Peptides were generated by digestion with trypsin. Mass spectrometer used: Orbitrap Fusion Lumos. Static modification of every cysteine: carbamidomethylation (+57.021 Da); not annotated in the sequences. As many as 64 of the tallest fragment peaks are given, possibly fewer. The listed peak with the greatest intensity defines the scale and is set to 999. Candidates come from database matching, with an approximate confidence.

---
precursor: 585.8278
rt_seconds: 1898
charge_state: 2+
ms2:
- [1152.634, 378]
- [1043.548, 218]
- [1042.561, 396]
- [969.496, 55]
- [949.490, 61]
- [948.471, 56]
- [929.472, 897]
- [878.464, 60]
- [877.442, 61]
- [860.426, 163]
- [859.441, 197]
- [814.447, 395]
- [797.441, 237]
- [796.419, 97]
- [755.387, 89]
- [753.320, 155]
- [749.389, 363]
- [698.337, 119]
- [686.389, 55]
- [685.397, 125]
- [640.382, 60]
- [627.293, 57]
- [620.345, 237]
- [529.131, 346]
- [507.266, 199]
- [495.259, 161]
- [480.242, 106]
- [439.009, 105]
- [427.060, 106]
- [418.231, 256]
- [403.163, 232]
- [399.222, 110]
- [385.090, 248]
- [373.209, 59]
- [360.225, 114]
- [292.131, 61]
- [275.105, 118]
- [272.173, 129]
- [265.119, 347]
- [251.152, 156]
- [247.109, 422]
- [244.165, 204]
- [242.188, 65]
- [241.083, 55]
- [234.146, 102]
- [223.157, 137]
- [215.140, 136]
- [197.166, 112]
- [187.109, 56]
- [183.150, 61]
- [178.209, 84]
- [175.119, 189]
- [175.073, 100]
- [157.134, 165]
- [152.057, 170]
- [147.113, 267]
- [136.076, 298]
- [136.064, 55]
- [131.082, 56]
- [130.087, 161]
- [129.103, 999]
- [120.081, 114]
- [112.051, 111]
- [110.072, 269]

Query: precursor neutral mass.
1169.641 Da [(m/z − 1.00728) × 2].

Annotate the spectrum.
y1 175.119; y2 272.173; y7 814.447; y8 929.472; y9 1042.561; b2 242.188

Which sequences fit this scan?
KLDTEVNVPR
Estimated probability: 99%
Other candidates: none in contention